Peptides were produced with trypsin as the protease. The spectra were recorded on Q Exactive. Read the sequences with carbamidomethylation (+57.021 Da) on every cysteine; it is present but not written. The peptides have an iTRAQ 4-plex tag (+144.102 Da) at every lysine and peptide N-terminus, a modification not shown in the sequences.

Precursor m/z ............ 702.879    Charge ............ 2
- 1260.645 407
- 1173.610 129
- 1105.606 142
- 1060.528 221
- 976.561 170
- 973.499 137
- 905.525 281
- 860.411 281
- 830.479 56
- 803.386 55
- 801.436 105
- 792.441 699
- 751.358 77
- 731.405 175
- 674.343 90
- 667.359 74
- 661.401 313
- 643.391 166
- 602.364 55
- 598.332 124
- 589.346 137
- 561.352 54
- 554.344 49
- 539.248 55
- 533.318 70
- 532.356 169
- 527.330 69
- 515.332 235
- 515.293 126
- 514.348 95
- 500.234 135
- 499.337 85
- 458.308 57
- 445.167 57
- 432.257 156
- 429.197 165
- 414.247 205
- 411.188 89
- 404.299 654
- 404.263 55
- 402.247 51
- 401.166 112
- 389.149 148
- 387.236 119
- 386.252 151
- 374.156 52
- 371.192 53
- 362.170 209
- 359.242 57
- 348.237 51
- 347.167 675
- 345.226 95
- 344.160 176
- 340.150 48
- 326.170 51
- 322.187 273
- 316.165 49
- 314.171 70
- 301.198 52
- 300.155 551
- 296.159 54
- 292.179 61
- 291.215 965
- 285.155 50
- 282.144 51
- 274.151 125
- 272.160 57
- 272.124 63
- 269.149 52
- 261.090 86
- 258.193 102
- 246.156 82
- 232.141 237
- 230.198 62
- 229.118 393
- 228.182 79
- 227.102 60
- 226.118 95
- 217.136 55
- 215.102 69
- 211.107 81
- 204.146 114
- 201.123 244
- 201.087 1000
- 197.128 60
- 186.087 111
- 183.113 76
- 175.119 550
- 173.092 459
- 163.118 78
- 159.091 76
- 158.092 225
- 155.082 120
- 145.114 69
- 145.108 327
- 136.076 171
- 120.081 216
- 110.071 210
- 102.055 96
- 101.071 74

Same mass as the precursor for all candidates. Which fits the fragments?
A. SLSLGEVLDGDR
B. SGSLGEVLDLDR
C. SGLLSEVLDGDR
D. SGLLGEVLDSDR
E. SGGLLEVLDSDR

A. Per candidate, the matched b and y ions number 14 for A, 3 for B, 11 for C, 5 for D and 3 for E.

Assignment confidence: very high, 99%
Peak labels:
y1	175.119
y3	347.167
y6	674.343
y7	803.386
y8	860.411
y9	973.499
y10	1060.528
y11	1173.610
b1	232.141
b2	345.226
b3	432.257
b5	602.364
b6	731.405
b7	830.479
y1-NH3	158.092
y4-NH3	445.167
b3-H2O	414.247
b4-H2O	527.330
a1	204.146
a3	404.263
internal LGE-H2O	282.144
internal LGE	300.155
internal LDGD	401.166
imm E	102.055
whole tag	145.108